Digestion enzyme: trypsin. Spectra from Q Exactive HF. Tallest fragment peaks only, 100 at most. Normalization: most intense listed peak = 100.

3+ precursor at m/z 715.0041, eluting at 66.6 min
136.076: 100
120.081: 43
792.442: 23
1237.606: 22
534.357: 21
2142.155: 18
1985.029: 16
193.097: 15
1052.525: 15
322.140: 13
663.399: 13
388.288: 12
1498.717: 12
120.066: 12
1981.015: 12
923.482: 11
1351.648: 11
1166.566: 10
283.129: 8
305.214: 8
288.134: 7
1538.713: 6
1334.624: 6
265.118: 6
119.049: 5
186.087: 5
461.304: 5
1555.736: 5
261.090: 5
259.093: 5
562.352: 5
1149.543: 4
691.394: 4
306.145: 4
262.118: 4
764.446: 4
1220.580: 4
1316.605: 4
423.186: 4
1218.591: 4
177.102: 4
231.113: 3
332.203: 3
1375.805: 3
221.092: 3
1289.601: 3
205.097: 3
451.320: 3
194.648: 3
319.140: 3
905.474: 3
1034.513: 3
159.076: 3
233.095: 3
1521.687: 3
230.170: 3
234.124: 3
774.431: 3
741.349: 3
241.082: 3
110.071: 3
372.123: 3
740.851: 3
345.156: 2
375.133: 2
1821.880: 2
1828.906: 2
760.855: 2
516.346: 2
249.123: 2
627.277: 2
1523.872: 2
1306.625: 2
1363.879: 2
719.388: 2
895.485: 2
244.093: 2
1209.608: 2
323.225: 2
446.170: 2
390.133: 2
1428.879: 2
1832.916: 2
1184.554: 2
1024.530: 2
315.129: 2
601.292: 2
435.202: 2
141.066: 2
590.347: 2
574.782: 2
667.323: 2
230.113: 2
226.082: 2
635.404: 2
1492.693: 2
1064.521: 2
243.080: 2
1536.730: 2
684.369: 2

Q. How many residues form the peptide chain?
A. It has 16 residues.

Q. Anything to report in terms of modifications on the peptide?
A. Yes, it bears a TMTpro tag on K2.

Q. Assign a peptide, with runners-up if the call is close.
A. TK(tmtpro)EEMENANFGFTGYT (confidence 0.99)

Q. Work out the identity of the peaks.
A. 120.066 [y1], 283.129 [y2], 534.357 [b2], 663.399 [b3], 332.203 [b3²⁺], 792.442 [b4], 923.482 [b5], 1052.525 [b6], 1166.566 [b7], 1237.606 [b8], 1351.648 [b9], 1498.717 [b10], 1555.736 [b11], 265.118 [y2-H2O], 322.140 [y3-H2O], 423.186 [y4-H2O], 627.277 [y6-H2O], 516.346 [b2-H2O], 774.431 [b4-H2O], 905.474 [b5-H2O], 1034.513 [b6-H2O], 1149.543 [b7-NH3], 574.782 [b7-H2O²⁺], 1220.580 [b8-NH3], 1334.624 [b9-NH3], 667.323 [b9-H2O²⁺], 740.851 [b10-H2O²⁺], 741.349 [b10-NH3²⁺], 1538.713 [b11-NH3], 635.404 [a3], 764.446 [a4], 895.485 [a5], 1024.530 [a6], 1209.608 [a8], 141.066 [int. TG-H2O], 159.076 [int. TG], 177.102 [int. FG-CO], 186.087 [int. NA], 193.097 [int. GY-CO], 205.097 [int. FG], 221.092 [int. GY], 226.082 [int. EN-H2O], 231.113 [int. FT-H2O], 233.095 [int. EM-CO], 234.124 [int. NF-CO], 241.082 [int. EE-H2O], 243.080 [int. EM-H2O], 244.093 [int. EN], 249.123 [int. FT], 259.093 [int. EE], 261.090 [int. EM], 262.118 [int. NF], 288.134 [int. GFT-H2O], 306.145 [int. GFT], 315.129 [int. ENA], 319.140 [int. NFG], 372.123 [int. EEM-H2O], 375.133 [int. MEN], 390.133 [int. EEM], 446.170 [int. MENA], 562.352 [int. K(tmtpro)E], 691.394 [int. K(tmtpro)EE], 120.081 [F immonium], 136.076 [Y immonium], 305.214 [tag ion]